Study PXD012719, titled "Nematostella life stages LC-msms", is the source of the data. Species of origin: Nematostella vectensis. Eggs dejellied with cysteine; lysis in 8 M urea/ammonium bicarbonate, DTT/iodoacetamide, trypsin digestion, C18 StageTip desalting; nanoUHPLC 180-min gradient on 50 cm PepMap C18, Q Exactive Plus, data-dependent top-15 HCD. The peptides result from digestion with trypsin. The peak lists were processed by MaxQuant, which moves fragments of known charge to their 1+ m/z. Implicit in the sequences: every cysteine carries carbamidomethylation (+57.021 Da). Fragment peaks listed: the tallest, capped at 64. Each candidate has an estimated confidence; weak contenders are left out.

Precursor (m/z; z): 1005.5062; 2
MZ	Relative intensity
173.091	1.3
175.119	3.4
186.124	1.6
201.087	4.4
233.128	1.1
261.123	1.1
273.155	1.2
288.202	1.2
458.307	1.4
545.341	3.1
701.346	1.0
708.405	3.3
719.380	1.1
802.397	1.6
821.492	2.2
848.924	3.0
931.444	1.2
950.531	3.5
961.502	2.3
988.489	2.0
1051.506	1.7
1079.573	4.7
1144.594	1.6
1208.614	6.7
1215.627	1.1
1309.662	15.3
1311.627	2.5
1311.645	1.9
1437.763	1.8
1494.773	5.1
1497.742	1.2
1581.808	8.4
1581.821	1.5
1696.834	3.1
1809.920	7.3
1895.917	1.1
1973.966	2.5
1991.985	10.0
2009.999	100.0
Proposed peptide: AEIDSGKTEEELYSAVLR
Assignment confidence: 0.99
Other possibilities: none
Modified residues: none; Formula: C86H140N22O33; Theoretical neutral mass: 2008.9953 Da; Precursor mass error: +1.3 ppm; Share of listed intensity explained: 85%; From protein: LsmAD domain-containing protein (NEMVEDRAFT_v1g243962, A7SAG3); Location: 278-295; Stretches of unproven order: A1-E2, A15-V16
Peak assignments: 173.091 -> a2, 175.119 -> y1, 201.087 -> b2, 273.155 -> int SGK, 288.202 -> y2, 458.307 -> y4, 545.341 -> y5, 701.346 -> b7, 708.405 -> y6, 719.380 -> y12^2, 802.397 -> b8, 821.492 -> y7, 848.924 -> y15^2, 931.444 -> b9, 950.531 -> y8, 1079.573 -> y9, 1208.614 -> y10, 1309.662 -> y11, 1437.763 -> y12, 1494.773 -> y13, 1581.808 -> y14, 1696.834 -> y15, 1809.920 -> y16, 2009.999 -> precursor